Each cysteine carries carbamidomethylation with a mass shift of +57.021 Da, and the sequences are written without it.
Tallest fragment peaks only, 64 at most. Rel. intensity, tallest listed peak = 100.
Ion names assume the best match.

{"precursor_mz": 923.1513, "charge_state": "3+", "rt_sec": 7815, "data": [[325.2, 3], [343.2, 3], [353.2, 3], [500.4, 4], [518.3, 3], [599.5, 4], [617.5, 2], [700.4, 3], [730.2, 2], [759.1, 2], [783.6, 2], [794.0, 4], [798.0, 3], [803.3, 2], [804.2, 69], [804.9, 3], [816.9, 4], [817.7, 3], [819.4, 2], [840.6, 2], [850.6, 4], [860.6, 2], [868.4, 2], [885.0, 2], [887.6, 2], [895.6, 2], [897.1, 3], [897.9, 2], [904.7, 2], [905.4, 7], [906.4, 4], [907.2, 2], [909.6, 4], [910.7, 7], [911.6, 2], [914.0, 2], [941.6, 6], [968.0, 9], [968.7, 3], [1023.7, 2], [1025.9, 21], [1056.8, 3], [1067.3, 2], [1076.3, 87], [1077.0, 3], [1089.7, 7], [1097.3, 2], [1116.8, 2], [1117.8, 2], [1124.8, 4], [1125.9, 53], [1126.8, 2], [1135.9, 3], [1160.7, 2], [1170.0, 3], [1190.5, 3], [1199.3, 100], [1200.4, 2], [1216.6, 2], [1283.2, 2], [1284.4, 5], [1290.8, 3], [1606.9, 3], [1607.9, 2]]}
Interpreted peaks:
343.2 → a4
353.2 → b4-H2O
500.4 → b5-H2O
518.3 → b5
617.5 → b6
700.4 → b7-H2O
914.0 → b17(2+)
941.6 → y8
968.0 → y17(2+)
1025.9 → y18(2+)
1076.3 → y19(2+)
1125.9 → y20(2+)
1199.3 → y21(2+)
1284.4 → y23(2+)
Sequence: EAGIFVTDVPQEAQILDSAYSEIK(+8.01)K(+8.01) - 0.90
Modified residues: a heavy SILAC label on K24 and a heavy SILAC label on K25
Molecular formula: C111[13C]12H195N25[15N]4O42
Mass error: +0.8 ppm
Bond coverage: 7 of 24
Organism: Staphylococcus aureus
Measured neutral mass: 2766.432 Da
Order taken from the database: E1-A2, G3-I4, V9-D17, S18-K25

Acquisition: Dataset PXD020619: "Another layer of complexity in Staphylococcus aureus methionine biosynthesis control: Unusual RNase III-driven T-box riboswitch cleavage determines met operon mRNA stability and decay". Species sampled: Staphylococcus aureus subsp. aureus str. Newman. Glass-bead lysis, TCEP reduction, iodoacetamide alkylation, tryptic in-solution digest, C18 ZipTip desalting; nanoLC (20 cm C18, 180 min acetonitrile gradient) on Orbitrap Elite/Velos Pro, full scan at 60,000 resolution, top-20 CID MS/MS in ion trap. Protein digestion was performed with trypsin. Fragmentation method: CID. MS2 resolution: low (0.5 m/z tolerance).